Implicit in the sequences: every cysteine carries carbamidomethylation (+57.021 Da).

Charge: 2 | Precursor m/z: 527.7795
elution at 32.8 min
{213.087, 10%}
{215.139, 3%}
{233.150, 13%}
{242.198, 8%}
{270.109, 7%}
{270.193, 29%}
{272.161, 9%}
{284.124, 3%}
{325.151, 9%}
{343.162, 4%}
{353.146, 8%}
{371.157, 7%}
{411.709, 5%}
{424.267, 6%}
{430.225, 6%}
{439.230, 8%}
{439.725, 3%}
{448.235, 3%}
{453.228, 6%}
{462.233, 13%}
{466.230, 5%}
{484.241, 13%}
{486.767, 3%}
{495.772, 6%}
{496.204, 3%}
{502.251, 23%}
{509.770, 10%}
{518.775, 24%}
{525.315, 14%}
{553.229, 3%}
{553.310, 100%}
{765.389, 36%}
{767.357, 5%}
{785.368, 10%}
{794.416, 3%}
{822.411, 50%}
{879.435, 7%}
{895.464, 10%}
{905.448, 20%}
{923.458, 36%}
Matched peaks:
m/z 233.150: y2
m/z 502.251: y5
m/z 785.368: y8
m/z 270.193: b2
m/z 424.267: b4
m/z 553.310: b5
m/z 765.389: b7
m/z 822.411: b8
m/z 411.709: b8²⁺
m/z 923.458: b9
m/z 462.233: b9²⁺
m/z 215.139: y2-H2O
m/z 272.161: y3-H2O
m/z 484.241: y5-H2O
m/z 767.357: y8-H2O
m/z 905.448: b9-H2O
m/z 453.228: b9-H2O²⁺
m/z 242.198: a2
m/z 525.315: a5
m/z 794.416: a8
m/z 895.464: a9
m/z 518.775: precursor-H2O²⁺
m/z 213.087: int(PD)
m/z 270.109: int(PDG)
m/z 284.124: int(PGE)
m/z 371.157: int(PDGT)
m/z 496.204: int(PGEPD)
m/z 553.229: int(PGEPDG)
Leading candidate: RLPGEPDGTL
Confidence: very high, 99%
Molecular formula: C45H75N13O16
Precursor mass error: -1.0 ppm
Explained intensity: 87%
Bonds covered: 6 of 9
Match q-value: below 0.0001
Species: Chaetomium thermophilum
Measured neutral mass: 1053.544 Da
Order taken from the database: R1-L2, P3-G4, P6-D7

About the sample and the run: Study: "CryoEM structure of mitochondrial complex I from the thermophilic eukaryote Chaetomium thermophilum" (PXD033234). Organism(s): Thermochaetoides thermophila. Conditions of this sample: material: purified mitochondrial complex I. Cleaved with trypsin. The spectra come from Orbitrap Fusion Lumos, and fragmentation was by HCD.